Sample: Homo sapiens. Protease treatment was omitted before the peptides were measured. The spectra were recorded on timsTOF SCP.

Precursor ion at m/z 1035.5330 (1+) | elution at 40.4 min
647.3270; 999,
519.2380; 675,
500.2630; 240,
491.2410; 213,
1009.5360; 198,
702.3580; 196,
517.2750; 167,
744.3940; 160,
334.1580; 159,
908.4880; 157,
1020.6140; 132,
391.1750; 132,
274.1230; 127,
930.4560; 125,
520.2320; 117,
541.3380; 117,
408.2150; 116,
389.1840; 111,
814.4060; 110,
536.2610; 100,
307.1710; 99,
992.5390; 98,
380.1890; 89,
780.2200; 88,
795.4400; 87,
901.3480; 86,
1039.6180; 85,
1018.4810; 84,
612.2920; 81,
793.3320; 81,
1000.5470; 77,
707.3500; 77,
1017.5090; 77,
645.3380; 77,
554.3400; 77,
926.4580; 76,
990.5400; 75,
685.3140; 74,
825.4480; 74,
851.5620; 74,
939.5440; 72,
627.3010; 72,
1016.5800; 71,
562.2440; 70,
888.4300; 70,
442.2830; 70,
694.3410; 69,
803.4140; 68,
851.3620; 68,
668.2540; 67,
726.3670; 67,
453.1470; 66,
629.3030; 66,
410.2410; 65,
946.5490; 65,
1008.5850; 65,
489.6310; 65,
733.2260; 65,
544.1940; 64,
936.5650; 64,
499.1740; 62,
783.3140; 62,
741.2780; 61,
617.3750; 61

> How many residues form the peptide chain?
It has 8 residues.

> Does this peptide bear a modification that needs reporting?
None.

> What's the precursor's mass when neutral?
1034.526 Da, calculated as (m/z − 1.00728) × 1.

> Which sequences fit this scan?
FWGQKPWS
Reliability: high
Not ruled out: n/a

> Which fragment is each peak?
647.33 b5; 519.24 b4; 500.26 y4-NH3; 491.24 a4; 702.36 y6; 517.28 y4; 744.39 b6; 334.16 b2; 391.18 b3; 274.12 y2-H2O; 930.46 b7; 389.18 y3; 1018.48 prec-NH3; 1017.51 prec-H2O; 645.34 y5; 685.31 y6-NH3; 888.43 y7; 726.37 b6-H2O; 629.30 b5-H2O